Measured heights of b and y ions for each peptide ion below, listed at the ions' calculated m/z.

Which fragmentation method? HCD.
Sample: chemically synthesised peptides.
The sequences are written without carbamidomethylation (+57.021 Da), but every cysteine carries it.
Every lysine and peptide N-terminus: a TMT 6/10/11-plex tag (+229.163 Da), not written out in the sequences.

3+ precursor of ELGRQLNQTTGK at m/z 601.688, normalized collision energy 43
267.676 3 y3(2+)
343.213 46 b4(2+)
359.213 85 b1
376.276 41 y1
407.243 10 b5(2+)
433.297 100 y2
439.251 2 y6(2+)
463.785 5 b6(2+)
472.297 51 b2
520.806 17 b7(2+)
529.318 43 b3
534.345 82 y3
584.835 14 b8(2+)
635.393 56 y4
666.383 5 y10(2+)
685.419 24 b4
685.883 3 b10(2+)
714.394 7 b11(2+)
722.925 19 y11(2+)
763.451 12 y5
813.478 2 b5
877.494 11 y6
990.578 5 y7
1040.605 5 b7
1118.637 3 y8
1427.780 2 b11

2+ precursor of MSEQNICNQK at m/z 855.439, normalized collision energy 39
361.211 84 b1
376.276 81 y1
448.243 39 b2
504.334 47 y2
577.285 64 b3
618.377 41 y3
705.344 70 b4
778.408 86 y4
819.387 100 b5
891.492 30 y5
932.471 57 b6
1005.535 29 y6
1092.502 22 b7
1133.594 18 y7
1206.544 30 b8
1262.636 15 y8
1349.668 28 y9

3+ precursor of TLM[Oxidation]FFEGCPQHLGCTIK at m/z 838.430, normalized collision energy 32
331.218 5 b1
376.276 26 y1
444.302 6 b2
489.360 9 y2
529.305 33 y7(2+)
590.407 12 y3
591.337 5 b3
641.861 35 y9(2+)
721.876 5 y10(2+)
738.406 10 b4
750.438 19 y4
797.373 30 b11(2+)
807.460 100 y5
814.908 3 y12(2+)
853.915 13 b12(2+)
882.426 4 b13(2+)
885.474 9 b5
920.544 41 y6
961.976 2 y14(2+)
962.441 5 b14(2+)
1014.517 9 b6
1057.603 13 y7
1071.538 7 b7
1231.569 14 b8
1282.714 5 y9
1456.680 8 b10

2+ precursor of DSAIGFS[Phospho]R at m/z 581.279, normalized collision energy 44
175.119 28 y1
345.197 34 b1
432.229 47 b2
503.266 100 b3
616.350 27 b4
673.372 29 b5
820.440 2 b6

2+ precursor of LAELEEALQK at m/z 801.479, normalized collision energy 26
343.254 100 b1
376.276 88 y1
414.291 56 b2
504.334 67 y2
543.334 81 b3
617.418 45 y3
656.418 51 b4
688.456 55 y4
785.461 56 b5
817.498 48 y5
914.503 50 b6
946.541 41 y6
985.540 38 b7
1059.625 39 y7
1098.624 34 b8
1188.667 23 y8
1226.683 24 b9
1259.704 44 y9

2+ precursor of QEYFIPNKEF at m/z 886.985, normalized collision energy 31
358.229 15 b1
487.271 23 b2
650.335 21 b3
652.387 6 y3
708.374 2 y9(2+)
739.924 8 b8(2+)
766.430 3 y4
797.403 48 b4
804.445 19 b9(2+)
863.482 100 y5
910.487 53 b5
976.567 13 y6
1121.583 3 b7
1123.635 9 y7
1286.698 8 y8
1415.741 7 y9

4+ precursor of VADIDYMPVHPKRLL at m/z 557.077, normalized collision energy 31
329.239 1 b1
331.557 1 y6(3+)
396.931 11 y8(3+)
400.276 2 b2
428.303 4 y5(2+)
440.611 2 y9(3+)
496.832 8 y6(2+)
515.303 17 b3
546.366 4 y7(2+)
594.893 100 y8(2+)
628.387 6 b4
660.413 14 y9(2+)
741.944 9 y10(2+)
743.414 32 b5
799.458 6 y11(2+)
855.598 2 y5
906.477 15 b6
1037.517 2 b7

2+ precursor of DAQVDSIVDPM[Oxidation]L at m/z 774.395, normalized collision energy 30
279.137 14 y2
345.197 4 b1
376.190 100 y3
416.234 3 b2
491.217 18 y4
544.293 5 b3
590.285 2 y5
643.361 6 b4
758.388 15 b5
845.420 15 b6
958.504 23 b7
1057.573 27 b8
1172.600 70 b9

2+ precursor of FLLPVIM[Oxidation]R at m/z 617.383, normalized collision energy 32
175.119 46 y1
377.239 46 b1
490.323 45 b2
603.407 100 b3
631.360 26 y5
744.444 12 y6
799.528 59 b5
857.528 17 y7
912.612 30 b6
1059.647 6 b7

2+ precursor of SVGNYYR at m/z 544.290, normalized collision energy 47
175.119 100 y1
317.202 39 b1
338.182 12 y2
416.271 23 b2
473.292 36 b3
501.246 5 y3
587.335 96 b4
615.289 3 y4
672.310 8 y5
750.398 8 b5
771.378 5 y6

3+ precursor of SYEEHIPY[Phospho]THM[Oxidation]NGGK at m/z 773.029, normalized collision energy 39
317.202 12 b1
376.276 12 y1
433.297 13 y2
438.208 60 b5(2+)
444.732 11 y6(2+)
480.266 10 b2
490.319 36 y3
494.750 9 b6(2+)
495.255 8 y7(2+)
543.277 3 b7(2+)
604.362 57 y4
609.308 29 b3
664.792 7 b8(2+)
665.297 28 y9(2+)
721.839 2 y10(2+)
738.351 95 b4
751.397 13 y5
783.845 2 b10(2+)
875.410 100 b5
888.456 3 y6
988.494 42 b6
989.504 15 y7
1085.547 1 b7
1329.586 3 y9

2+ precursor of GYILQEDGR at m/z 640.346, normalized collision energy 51
175.119 31 y1
232.140 100 y2
287.192 64 b1
347.167 7 y3
450.255 98 b2
563.339 36 b3
604.269 1 y5
676.423 6 b4
717.353 2 y6